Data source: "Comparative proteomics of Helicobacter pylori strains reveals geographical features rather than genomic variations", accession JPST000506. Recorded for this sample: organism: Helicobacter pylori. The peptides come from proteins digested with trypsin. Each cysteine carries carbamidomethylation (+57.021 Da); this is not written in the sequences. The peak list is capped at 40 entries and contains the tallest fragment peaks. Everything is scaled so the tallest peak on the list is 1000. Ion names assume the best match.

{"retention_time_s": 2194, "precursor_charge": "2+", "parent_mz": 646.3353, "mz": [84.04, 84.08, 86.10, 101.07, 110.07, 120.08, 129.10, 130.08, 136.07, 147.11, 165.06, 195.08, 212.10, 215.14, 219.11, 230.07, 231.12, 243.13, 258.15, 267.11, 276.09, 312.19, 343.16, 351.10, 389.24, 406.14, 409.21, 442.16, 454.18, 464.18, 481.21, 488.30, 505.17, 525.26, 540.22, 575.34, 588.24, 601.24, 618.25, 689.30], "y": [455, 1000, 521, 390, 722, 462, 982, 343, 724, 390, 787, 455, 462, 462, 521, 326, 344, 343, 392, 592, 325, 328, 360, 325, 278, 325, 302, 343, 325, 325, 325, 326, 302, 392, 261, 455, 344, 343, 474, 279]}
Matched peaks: imm(E-H2O) (84.04); imm(K-NH3) (84.08); y1-H2O (129.10); y1-NH3 (130.08); y1 (147.11); b2-CH4SO (212.10); y2-H2O (258.15); b2 (276.09); int. DNL (343.16); y3 (389.24); y4 (488.30); b4 (505.17); y5 (575.34); b5-NH3 (601.24); b5 (618.25)
ID: M(+15.99)QDNLVSVIEK
How sure: 0.99
Calculated mass: 1290.6490 Da
Observed mass: 1290.656 Da